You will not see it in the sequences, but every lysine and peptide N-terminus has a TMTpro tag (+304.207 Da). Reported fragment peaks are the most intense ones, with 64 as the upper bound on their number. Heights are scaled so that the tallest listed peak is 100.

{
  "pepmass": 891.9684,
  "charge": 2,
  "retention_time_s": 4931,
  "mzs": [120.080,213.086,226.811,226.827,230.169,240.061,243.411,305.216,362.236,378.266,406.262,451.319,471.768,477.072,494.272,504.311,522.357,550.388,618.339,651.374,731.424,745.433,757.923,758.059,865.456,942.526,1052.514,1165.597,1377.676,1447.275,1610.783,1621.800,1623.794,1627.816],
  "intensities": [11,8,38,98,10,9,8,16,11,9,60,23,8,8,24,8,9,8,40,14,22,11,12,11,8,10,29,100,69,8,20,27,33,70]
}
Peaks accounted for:
y4+	494.272
y9+	1052.514
y10+	1165.597
y12+	1377.676
b1+	406.262
b3+	618.339
b4+	731.424
b6+	942.526
a1+	378.266
int PD	213.086
immonium F	120.080
whole tag	305.216
Match: TPDLPNFAETFAR (0.90)
Modified residues: only the fixed ones | Formula: C75[13C]7H124N18[15N]2O24 | Error: -2.8 ppm | Explained intensity: 47% | Backbone bonds with an ion: 5 of 12 | Measured neutral mass: 1781.922 Da | Residues the ladder does not order: P2-D3, P5-N6, F7-E9, T10-R13

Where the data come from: Digestion: trypsin. Recorded on Orbitrap Fusion Lumos.